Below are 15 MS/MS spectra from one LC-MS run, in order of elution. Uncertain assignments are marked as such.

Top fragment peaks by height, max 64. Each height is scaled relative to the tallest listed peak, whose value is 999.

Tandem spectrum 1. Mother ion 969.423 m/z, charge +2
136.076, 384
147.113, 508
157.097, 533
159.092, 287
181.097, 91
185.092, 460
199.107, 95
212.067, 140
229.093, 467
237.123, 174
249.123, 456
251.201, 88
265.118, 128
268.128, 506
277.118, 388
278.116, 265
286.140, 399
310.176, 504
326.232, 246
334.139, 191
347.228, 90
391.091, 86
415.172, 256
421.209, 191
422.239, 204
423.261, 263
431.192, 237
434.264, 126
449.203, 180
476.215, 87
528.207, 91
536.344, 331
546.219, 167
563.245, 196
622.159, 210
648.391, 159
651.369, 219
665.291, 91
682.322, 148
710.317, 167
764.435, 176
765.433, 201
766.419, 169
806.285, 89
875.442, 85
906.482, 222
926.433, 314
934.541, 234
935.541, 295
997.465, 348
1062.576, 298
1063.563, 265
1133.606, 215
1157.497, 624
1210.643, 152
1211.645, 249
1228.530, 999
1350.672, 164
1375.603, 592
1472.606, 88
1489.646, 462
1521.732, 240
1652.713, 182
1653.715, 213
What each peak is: y(1) +K 147.11, y(2) +Y 310.18, y(3) +L 423.26, y(4) +L 536.34, y(5) +D 651.37, y(7) +C(cam)D 926.43, y(8) +A 997.47, y(9) +C(cam) 1157.50, y(10) +A 1228.53, y(11) +F 1375.60, y(12) +N 1489.65, y(13) +Y 1652.71, b(2) +SP 185.09, b(3) +T 286.14, b(4) +Y 449.20, b(5) +N 563.25, b(6) +F 710.32, y(12)-NH3 1472.61, b(3)-H2O 268.13, b(4)-H2O 431.19, b(5)-NH3 546.22, a(2) 157.10, a(4) 421.21, a(6) 682.32, PT-H2O internal 181.10, PT internal 199.11, TY-CO internal 237.12, TY internal 265.12, YN internal 278.12, C(cam)DD internal 391.09, PTYN internal 476.22, immonium Y 136.08, y(13) 13C 1653.72
Candidate sequences: {"SPTYNFAC(cam)AC(cam)DDLLYK": "firm, 99%"}
Taxon: Helicobacter pylori
Precursor neutral mass: 1936.831 Da
Probable co-eluting peptide: NNWGNGC(cam)AGVEETLSSLK/2 at m/z 968.45, with b(2) 229.09, y(3) 347.23, b(3) 415.17, y(4) 434.26, y(6) 648.39, y(8) 906.48, y(11) 1133.61

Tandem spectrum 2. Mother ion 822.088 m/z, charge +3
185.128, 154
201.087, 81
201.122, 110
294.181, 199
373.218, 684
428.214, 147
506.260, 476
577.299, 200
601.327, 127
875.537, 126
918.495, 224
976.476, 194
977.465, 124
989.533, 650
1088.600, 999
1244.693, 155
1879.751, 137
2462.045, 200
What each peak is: y(3) +PTR 373.22, y(5) +LD 601.33, y(8) +M(ox)DI 976.48
Candidate sequences: {"QPHPQSLTVGGVTSVM(ox)DILDPTR": "tentative, 60%", "anything else": "tentative, 40%"}
Precursor neutral mass: 2463.242 Da

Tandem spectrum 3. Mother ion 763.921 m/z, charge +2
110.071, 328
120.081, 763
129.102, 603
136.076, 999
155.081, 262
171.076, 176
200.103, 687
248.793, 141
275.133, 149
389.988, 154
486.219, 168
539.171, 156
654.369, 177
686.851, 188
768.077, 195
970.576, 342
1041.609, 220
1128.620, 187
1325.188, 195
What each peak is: y(10) 970.58, y(11) +A 1041.61, b(3) +GAA 200.10, y(1)-H2O 129.10
Candidate sequences: {"GAAQASAGPMALIGAIK": "tentative, 60%", "anything else": "tentative, 40%"}
Precursor neutral mass: 1525.827 Da

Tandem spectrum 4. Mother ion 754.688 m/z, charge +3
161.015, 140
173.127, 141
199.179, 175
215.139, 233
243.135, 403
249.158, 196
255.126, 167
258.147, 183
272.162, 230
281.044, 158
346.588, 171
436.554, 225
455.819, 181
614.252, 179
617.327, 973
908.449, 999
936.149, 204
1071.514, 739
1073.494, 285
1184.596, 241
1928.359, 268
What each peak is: y(6) 617.33, y(8) +YQ 908.45, y(9) +Y 1071.51, y(10) +L 1184.60, y(2)-H2O 258.15
Candidate sequences: {"ENSGC(cam)FNLGVLYYQGQGVEK": "tentative, 60%", "anything else": "tentative, 40%"}
Precursor neutral mass: 2261.042 Da

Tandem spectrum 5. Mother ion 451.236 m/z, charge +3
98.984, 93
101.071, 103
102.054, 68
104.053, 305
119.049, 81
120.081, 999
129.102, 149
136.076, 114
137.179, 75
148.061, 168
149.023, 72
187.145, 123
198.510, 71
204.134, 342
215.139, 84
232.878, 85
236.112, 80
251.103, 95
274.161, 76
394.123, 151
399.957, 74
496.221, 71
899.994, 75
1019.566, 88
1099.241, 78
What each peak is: y(2) +GK 204.13, b(2) +TL 215.14, y(1)-H2O 129.10, a(2) 187.15, immonium Q 101.07, immonium E 102.05, immonium M 104.05, immonium F 120.08
Candidate sequences: {"TLEAMQDFLVGK": "tentative, 60%", "anything else": "tentative, 40%"}
Precursor neutral mass: 1350.686 Da

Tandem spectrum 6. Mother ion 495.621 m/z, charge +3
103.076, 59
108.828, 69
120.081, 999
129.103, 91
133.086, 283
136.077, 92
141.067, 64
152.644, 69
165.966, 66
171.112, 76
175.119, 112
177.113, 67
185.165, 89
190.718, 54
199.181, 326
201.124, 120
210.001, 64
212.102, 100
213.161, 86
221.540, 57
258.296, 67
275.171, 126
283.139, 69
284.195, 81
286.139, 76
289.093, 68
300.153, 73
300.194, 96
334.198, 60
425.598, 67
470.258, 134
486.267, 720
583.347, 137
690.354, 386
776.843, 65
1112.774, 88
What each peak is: y(3) +AGK 275.17, y(5) +PN 486.27, y(7) +GF 690.35, b(6) 583.35, y(1)-H2O 129.10, a(2) 199.18, IG internal 171.11, LV-CO internal 185.17, PN internal 212.10, LV internal 213.16, PNA internal 283.14, IGL internal 284.20, DIG internal 286.14, immonium F 120.08
Candidate sequences: {"LIADIGLVGFPNAGK": "good, 90%"}
Taxon: Helicobacter pylori
Precursor neutral mass: 1483.841 Da

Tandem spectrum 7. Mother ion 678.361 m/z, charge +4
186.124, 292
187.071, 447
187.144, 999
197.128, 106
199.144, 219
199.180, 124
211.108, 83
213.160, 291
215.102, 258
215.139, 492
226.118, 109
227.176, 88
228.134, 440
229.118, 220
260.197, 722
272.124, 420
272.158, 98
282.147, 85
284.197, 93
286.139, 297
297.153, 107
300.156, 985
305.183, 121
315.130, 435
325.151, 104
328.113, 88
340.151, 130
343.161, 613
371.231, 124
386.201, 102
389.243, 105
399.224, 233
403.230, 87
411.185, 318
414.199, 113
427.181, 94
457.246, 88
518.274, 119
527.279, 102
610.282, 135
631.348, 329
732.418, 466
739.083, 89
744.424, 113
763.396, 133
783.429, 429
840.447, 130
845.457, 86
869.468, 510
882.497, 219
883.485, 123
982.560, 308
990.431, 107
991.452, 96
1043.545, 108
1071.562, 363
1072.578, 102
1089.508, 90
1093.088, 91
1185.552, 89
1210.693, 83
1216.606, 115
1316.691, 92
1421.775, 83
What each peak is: y(2) +IK 260.20, y(3) +E 389.24, y(4) +E 518.27, y(6) +TL 732.42, y(7) +H 869.47, y(8) +L 982.56, b(3) +AGV 228.13, b(4) +D 343.16, b(5) +A 414.20, b(6) +L 527.28, y(3)-H2O 371.23, b(4)-H2O 325.15, a(5) 386.20, GVD internal 272.12, ALV internal 284.20, VDA internal 286.14, DAL internal 300.16, VDAL internal 399.22
Candidate sequences: {"AGVDALVLDSAHGHSANILHTLEEIK": "good, 90%"}
Taxon: Helicobacter pylori
Precursor neutral mass: 2709.415 Da

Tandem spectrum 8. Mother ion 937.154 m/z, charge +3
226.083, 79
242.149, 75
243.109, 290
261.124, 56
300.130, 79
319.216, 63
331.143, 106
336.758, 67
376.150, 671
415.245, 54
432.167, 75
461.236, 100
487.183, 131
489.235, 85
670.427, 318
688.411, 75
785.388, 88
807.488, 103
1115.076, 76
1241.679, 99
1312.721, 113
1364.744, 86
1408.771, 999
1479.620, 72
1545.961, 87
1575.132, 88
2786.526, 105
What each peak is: y(6) 670.43, y(7) +H 807.49, y(14) 1408.77, b(2) +NQ 243.11, b(3) +G 300.13, b(2)-NH3 226.08, IQ internal 242.15, PY internal 261.12, GC(cam)L internal 331.14, PYD internal 376.15, PYDI internal 489.24
Candidate sequences: {"NQGC(cam)LVIQPYDIPAGAGTFHPATLLR": "tentative, 60%", "anything else": "tentative, 40%"}
Precursor neutral mass: 2808.440 Da

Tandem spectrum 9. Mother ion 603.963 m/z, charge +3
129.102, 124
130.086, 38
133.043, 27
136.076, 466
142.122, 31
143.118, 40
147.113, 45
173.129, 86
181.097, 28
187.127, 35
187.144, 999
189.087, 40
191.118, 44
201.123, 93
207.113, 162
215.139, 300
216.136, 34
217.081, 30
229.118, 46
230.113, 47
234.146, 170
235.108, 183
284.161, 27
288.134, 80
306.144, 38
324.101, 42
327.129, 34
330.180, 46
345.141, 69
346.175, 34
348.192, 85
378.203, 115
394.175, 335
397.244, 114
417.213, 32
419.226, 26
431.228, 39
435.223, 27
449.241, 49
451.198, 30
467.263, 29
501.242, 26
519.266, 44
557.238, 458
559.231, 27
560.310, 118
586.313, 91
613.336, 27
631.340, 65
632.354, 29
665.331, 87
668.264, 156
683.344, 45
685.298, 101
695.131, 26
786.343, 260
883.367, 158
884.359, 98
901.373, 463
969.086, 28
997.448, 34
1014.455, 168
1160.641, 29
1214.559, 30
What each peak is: y(1) +K 147.11, y(2) +S 234.15, y(3) +C(cam) 394.18, y(4) +Y 557.24, y(5) +Q 685.30, y(6) +T 786.34, y(7) +D 901.37, y(8) +I 1014.46, y(10) +SL 1214.56, b(2) +TL 215.14, b(3) +Y 378.20, b(4) +A 449.24, b(6) +FS 683.34, y(1)-H2O 129.10, y(1)-NH3 130.09, y(2)-H2O 216.14, y(5)-NH3 668.26, y(7)-H2O 883.37, b(4)-H2O 431.23, b(6)-H2O 665.33, a(2) 187.14, SL-CO internal 173.13, DT-CO internal 189.09, SL internal 201.12, YA-CO internal 207.11, DT internal 217.08, ID internal 229.12, TQ internal 230.11, YA internal 235.11, AFS-H2O internal 288.13, AFS internal 306.14, YC(cam) internal 324.10, DTQ-H2O internal 327.13, DTQ internal 345.14, LYA internal 348.19, AFSL internal 419.23, immonium C(cam) 133.04, immonium Y 136.08
Candidate sequences: {"TLYAFSLIDTQYC(cam)SK": "firm, 99%"}
Precursor neutral mass: 1808.867 Da

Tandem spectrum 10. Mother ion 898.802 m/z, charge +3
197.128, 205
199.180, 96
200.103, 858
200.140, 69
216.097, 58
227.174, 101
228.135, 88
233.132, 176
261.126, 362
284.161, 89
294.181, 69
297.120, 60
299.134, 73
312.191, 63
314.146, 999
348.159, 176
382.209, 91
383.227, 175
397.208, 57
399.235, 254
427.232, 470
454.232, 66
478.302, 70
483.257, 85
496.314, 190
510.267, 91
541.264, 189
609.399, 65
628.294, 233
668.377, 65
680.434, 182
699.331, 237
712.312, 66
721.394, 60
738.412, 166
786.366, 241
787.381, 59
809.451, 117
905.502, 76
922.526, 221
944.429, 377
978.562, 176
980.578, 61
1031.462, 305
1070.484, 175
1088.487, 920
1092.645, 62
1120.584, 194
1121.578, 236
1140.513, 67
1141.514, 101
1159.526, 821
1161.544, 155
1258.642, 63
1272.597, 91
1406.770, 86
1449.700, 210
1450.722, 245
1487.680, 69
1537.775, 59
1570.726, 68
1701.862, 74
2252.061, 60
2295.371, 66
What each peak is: y(3) +SYK 397.21, y(4) +G 454.23, y(5) +S 541.26, y(6) +S 628.29, y(7) +A 699.33, y(8) +S 786.37, b(2) +AQ 200.10, b(3) +N 314.15, b(4) +L 427.23, b(7) +PTI 738.41, b(8) +A 809.45, b(9) +L 922.53, y(18)-H2O 1570.73, b(3)-NH3 297.12, b(7)-NH3 721.39, b(9)-NH3 905.50, a(4) 399.24, GGT internal 216.10, LPT-H2O internal 294.18, LPT internal 312.19, PTIA internal 383.23, PTIAL internal 496.31, PTIALL internal 609.40
Candidate sequences: {"AQNLPTIALLAMGGTIAGSGASASSGSYK": "good, 90%"}
Taxon: Helicobacter pylori
Precursor neutral mass: 2693.384 Da

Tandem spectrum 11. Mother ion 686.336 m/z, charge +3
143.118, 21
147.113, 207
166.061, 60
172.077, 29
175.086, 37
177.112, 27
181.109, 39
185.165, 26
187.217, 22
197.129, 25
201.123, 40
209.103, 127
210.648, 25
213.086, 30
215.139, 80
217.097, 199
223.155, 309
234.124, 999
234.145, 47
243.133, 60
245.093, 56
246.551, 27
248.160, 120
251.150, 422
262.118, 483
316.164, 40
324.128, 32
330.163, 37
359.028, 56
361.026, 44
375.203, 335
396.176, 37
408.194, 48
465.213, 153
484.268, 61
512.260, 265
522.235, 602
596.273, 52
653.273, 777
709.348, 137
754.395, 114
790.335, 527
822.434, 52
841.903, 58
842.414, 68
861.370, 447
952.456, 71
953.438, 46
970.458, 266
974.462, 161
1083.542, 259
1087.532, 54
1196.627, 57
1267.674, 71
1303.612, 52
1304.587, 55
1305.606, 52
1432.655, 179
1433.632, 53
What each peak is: y(1) +K 147.11, y(2) +T 248.16, y(3) +C(cam) 408.19, y(4) +G 465.21, y(5) +G 522.24, y(6) +M 653.27, y(7) +H 790.34, y(8) +A 861.37, y(9) +L 974.46, y(10) +L 1087.53, y(12) +SE 1303.61, y(13) +E 1432.66, y(15)²⁺ +HI 841.90, b(2) +NF 262.12, b(3) +L 375.20, b(4) +H 512.26, b(6) +IE 754.40, b(8) +SE 970.46, b(9) +L 1083.54, b(10) +L 1196.63, b(11) +A 1267.67, b(2)-NH3 245.09, b(8)-H2O 952.46, b(8)-NH3 953.44, a(2) 234.12, a(4) 484.27, AH-CO internal 181.11, AH internal 209.10, IE-CO internal 215.14, LH-CO internal 223.16, IE internal 243.13, LH internal 251.15, IES internal 330.16
Candidate sequences: {"NFLHIESELLAHMGGC(cam)TK": "firm, 99%"}
Taxon: Helicobacter pylori
Precursor neutral mass: 2055.986 Da

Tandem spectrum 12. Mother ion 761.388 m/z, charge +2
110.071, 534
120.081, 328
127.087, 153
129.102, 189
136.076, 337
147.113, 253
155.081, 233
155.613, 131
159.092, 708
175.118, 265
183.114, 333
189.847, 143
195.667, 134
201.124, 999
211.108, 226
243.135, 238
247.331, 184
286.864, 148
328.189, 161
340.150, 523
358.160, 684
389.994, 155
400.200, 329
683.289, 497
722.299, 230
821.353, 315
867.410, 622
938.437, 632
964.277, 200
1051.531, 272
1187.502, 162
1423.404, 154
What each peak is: y(1) +K 147.11, y(5) 683.29, y(7) +AL 867.41, y(9) +LA 1051.53, b(3) +EVE 358.16, y(1)-H2O 129.10, b(2)-H2O 211.11, b(3)-H2O 340.15, a(2) 201.12, EL internal 243.14, immonium Y 136.08
Candidate sequences: {"EVELLAALYDEEK": "firm, 99%"}
Taxon: Helicobacter pylori
Precursor neutral mass: 1520.761 Da

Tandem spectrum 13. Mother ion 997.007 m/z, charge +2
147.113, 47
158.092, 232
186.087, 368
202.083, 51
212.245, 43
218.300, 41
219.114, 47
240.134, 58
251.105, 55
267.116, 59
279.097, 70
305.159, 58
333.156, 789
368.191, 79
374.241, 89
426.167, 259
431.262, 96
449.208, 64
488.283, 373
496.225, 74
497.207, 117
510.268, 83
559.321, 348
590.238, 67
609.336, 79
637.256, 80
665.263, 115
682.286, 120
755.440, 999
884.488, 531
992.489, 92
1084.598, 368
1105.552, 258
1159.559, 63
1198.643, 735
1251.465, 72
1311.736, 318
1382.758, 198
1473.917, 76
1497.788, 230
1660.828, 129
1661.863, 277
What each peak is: y(1) +K 147.11, y(12) 1084.60, y(13) +N 1198.64, y(14) +L 1311.74, y(15) +A 1382.76, y(16) +D 1497.79, b(2) +NA 186.09, b(3) +F 333.16, b(4) +Y 496.23, b(6) +DA 682.29, b(6)-NH3 665.26, a(2) 158.09, a(3) 305.16, GGS internal 202.08, AF internal 219.11, YD internal 279.10, FYD internal 426.17, AFYD internal 497.21
Candidate sequences: {"NAFYDALNAIEPVAGGGSVK": "good, 90%"}
Precursor neutral mass: 1991.999 Da

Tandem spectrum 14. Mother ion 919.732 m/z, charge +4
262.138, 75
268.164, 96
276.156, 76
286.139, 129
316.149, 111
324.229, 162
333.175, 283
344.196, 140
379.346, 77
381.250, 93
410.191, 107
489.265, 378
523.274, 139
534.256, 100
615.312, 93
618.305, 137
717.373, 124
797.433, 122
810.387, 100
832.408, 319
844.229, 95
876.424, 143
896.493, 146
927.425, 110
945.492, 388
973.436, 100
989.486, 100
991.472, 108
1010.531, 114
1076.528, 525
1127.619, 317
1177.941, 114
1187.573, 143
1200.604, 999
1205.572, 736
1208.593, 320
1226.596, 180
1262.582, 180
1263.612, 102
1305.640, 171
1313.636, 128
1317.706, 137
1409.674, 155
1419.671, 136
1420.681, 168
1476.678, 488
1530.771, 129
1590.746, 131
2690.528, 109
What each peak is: y(2) +EK 276.16, y(7) 876.42, y(10) +PIN 1200.60, b(8) 797.43, b(9) +V 896.49, y(8)-NH3 973.44, GPI internal 268.16, SLD internal 316.15, PII internal 324.23, GPII internal 381.25
Candidate sequences: {"VIGATAHFVNESLDAGPIILQDTLPINHNYSVEK": "speculative, 30%", "VIGATAHFVNESLDAGPIIIQDTLPINHNYSVEK": "speculative, 30%", "anything else": "tentative, 40%"}
Precursor neutral mass: 3674.899 Da

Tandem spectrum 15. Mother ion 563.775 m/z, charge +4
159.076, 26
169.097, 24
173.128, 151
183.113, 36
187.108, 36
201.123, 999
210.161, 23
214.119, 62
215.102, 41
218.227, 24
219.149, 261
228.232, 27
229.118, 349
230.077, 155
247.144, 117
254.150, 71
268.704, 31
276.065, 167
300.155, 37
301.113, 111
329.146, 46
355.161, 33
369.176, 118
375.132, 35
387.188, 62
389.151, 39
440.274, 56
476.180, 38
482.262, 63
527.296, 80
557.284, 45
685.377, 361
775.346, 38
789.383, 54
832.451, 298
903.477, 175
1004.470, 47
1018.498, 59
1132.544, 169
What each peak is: y(3) +HRK 440.27, y(4) +S 527.30, y(6) +GT 685.38, y(7) +F 832.45, y(8) +A 903.48, y(9) +D 1018.50, y(10) +N 1132.54, b(2) +DL 229.12, b(3) +A 300.16, b(4) +S 387.19, b(4)-H2O 369.18, b(5)-H2O 482.26, a(2) 201.12, AS internal 159.08, DV-CO internal 187.11, VN internal 214.12, DV internal 215.10, VF-CO internal 219.15, ND internal 230.08, VF internal 247.14, C(cam)D internal 276.07, NDA internal 301.11, VND internal 329.15, C(cam)DV internal 375.13, LC(cam)D internal 389.15, SLC(cam)D internal 476.18
Candidate sequences: {"DLASLC(cam)DVFVNDAFGTSHRK": "firm, 99%"}
Taxon: Helicobacter pylori
Precursor neutral mass: 2251.071 Da

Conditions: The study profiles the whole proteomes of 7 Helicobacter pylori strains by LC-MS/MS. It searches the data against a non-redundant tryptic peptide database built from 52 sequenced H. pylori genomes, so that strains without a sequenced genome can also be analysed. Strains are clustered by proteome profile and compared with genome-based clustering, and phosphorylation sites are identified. Experimental condition: organism: Helicobacter pylori. Protease used: trypsin.